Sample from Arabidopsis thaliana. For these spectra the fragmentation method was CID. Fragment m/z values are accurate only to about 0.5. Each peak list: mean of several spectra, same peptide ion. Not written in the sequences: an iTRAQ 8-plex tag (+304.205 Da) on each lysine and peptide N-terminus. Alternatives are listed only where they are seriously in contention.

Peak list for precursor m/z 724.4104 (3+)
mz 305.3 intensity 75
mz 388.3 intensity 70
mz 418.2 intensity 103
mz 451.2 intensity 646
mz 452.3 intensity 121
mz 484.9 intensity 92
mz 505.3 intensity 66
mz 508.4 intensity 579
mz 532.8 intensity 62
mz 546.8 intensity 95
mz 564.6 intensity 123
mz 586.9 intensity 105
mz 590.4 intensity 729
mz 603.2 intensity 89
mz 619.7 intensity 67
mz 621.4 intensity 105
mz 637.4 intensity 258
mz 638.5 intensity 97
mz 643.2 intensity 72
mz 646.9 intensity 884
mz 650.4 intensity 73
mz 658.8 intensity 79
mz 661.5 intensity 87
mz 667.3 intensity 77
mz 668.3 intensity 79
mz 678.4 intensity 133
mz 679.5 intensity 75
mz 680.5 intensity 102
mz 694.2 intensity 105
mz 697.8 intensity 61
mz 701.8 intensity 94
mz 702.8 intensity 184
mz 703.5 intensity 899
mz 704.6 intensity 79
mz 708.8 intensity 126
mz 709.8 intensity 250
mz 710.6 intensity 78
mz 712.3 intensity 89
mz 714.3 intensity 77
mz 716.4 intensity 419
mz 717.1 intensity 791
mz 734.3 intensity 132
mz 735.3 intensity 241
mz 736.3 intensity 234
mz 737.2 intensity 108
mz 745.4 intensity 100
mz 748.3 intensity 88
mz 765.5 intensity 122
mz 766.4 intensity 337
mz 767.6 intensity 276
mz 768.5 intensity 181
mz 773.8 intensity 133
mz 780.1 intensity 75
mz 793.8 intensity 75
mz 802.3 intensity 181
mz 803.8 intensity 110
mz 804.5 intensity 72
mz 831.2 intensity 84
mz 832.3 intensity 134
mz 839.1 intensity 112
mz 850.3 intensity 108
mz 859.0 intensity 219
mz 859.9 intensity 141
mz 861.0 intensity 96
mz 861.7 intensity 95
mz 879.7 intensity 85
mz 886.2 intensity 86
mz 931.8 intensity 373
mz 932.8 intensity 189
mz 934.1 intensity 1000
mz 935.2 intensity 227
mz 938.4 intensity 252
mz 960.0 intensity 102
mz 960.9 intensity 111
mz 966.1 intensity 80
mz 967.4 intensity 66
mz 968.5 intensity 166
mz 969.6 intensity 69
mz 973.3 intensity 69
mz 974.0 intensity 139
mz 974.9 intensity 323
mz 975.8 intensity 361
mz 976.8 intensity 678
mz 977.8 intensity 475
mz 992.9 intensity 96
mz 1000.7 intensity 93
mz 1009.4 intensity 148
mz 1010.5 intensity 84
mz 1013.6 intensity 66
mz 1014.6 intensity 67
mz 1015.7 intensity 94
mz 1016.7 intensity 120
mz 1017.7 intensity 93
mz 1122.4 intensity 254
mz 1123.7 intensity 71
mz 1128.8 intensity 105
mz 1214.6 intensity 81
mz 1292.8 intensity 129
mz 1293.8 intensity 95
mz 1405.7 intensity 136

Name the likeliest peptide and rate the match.
GDQYAVALGLLEEGK
Confidence: high, 99%

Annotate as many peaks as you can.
{"451.2": "y1", "508.4": "y2", "637.4": "y3", "766.4": "y4", "667.3": "y10++", "938.4": "b6", "1009.4": "b7", "505.3": "b7++", "1122.4": "b8", "590.4": "b9++", "1292.8": "b10", "646.9": "b10++", "1405.7": "b11", "703.5": "b11++", "748.3": "y4-H2O", "452.3": "y1 M+1", "638.5": "y3 M+1", "1010.5": "b7 M+1", "1293.8": "b10 M+1"}

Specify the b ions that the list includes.
b6, b7, b8, b9, b10 and b11.

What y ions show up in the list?
y1, y2, y3, y4 and y10.